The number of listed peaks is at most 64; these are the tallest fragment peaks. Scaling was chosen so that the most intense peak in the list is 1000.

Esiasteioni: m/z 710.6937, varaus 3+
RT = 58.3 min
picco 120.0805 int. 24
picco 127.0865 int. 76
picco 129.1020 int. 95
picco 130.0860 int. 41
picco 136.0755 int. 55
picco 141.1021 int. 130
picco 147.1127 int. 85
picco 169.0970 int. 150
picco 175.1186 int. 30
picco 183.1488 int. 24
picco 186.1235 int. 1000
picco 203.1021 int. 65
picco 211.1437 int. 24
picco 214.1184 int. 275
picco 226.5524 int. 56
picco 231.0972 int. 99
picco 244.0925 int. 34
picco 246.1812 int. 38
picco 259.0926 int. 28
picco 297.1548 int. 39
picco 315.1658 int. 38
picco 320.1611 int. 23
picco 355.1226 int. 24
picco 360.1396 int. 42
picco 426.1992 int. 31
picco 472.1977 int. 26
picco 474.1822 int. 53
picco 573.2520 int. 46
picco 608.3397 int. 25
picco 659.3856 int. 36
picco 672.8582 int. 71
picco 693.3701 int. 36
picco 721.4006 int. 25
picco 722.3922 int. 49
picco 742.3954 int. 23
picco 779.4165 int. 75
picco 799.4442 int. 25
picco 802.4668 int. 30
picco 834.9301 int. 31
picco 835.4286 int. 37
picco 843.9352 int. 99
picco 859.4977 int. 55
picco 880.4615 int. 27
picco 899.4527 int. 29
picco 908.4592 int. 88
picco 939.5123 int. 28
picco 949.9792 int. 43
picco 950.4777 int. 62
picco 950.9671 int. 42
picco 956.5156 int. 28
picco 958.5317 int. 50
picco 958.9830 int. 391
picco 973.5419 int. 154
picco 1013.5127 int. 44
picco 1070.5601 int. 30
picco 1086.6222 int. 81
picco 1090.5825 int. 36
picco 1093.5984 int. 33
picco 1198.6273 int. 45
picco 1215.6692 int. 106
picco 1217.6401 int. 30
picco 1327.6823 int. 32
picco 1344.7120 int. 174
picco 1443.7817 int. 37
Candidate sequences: {"NVTEENVEEINSLREQVK": "99%"}
Molecular formula: C88H148N26O35
Mass error: -0.4 ppm
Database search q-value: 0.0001
Species: Fervidobacterium pennivorans
Residues the ladder does not order: N1-V2, S12-L13, R14-Q16
Interpreted peaks: 147.1127 (y1); 246.1812 (y2); 659.3856 (y5); 859.4977 (y7); 973.5419 (y8); 1086.6222 (y9); 1215.6692 (y10); 608.3397 (y10^2); 1344.7120 (y11); 672.8582 (y11^2); 1443.7817 (y12); 722.3922 (y12^2); 779.4165 (y13^2); 843.9352 (y14^2); 908.4592 (y15^2); 958.9830 (y16^2); 214.1184 (b2); 315.1658 (b3); 573.2520 (b5); 129.1020 (y1-H2O); 130.0860 (y1-NH3); 956.5156 (y8-NH3); 1327.6823 (y11-NH3); 834.9301 (y14-H2O^2); 835.4286 (y14-NH3^2); 899.4527 (y15-H2O^2); 949.9792 (y16-H2O^2); 297.1548 (b3-H2O); 426.1992 (b4-H2O); 186.1235 (a2); 203.1021 (internal TE-CO); 231.0972 (internal TE); 244.0925 (internal EN); 259.0926 (internal EE); 360.1396 (internal TEE); 474.1822 (internal TEEN); 950.4777 (y16-H2O^2+i)

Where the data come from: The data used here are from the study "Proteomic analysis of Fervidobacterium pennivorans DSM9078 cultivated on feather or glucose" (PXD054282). The sample material stems from Fervidobacterium pennivorans DSM 9078. The sample: strain: DSM 9078; genome: CP003260. The peptides result from digestion with trypsin. Instrument = Orbitrap Exploris 480.